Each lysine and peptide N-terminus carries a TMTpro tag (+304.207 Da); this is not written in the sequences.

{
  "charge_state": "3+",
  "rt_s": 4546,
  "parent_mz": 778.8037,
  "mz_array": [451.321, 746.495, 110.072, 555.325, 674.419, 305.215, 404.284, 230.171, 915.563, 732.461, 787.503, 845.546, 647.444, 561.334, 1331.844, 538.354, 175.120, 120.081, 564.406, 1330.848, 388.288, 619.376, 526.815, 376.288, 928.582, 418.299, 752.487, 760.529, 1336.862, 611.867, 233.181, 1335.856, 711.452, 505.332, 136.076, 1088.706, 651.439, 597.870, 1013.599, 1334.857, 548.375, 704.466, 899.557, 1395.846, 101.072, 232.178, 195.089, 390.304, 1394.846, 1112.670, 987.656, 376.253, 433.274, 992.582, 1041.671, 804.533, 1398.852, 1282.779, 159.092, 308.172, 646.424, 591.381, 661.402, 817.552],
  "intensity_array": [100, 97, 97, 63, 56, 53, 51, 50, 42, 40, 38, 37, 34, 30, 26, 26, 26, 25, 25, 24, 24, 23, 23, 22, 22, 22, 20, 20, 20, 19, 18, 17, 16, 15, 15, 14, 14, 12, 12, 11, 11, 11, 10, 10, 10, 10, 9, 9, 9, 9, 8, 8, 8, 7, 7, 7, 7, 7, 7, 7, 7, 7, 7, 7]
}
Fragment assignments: y1 +K = 451.321; y2 +S = 538.354; y3 +L = 651.439; y4 +T = 752.487; y5 +F = 899.557; y6 +N = 1013.599; y7 +V = 1112.670; y9 +GL = 1282.779; b2 +GA = 433.274; b4 +GA = 561.334; b5 +L = 674.419; b6 +L = 787.503; b7 +Q = 915.563; b8++ +H = 526.815; b9++ +G = 555.325; b10++ +L = 611.867; b11++ +V = 661.402; a5 = 646.424; internal HG = 195.089; internal HGL = 308.172; immonium Q = 101.072; immonium H = 110.072; immonium F = 120.081; intact tag = 305.215
Sequence: GAGALLQHGLVNFTLSK, 99%
Chemical formula: C94[13C]14H178N24[15N]4O28
Calculated monoisotopic mass: 2333.3716 Da
Intensity explained: 46%
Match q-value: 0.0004
Protein: Serine--tRNA ligase, mitochondrial (Sars2, Q9JJL8)
Residues: 233-249
Neutral mass: 2333.389 Da

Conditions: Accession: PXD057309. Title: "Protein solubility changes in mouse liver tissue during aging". The specimen is from Mus musculus. Liver fractions run on short gels, in-gel trypsin digestion, TMT 18-plex labelling, pooled, basic pH reverse-phase offline fractionation, nano C18 acidic LC-MS/MS (90 min) in data-dependent HCD mode. Sample details: run type: fraction series; material: liver; fraction: 22. Digestion enzyme: trypsin. Setup: Orbitrap Exploris 480, HCD.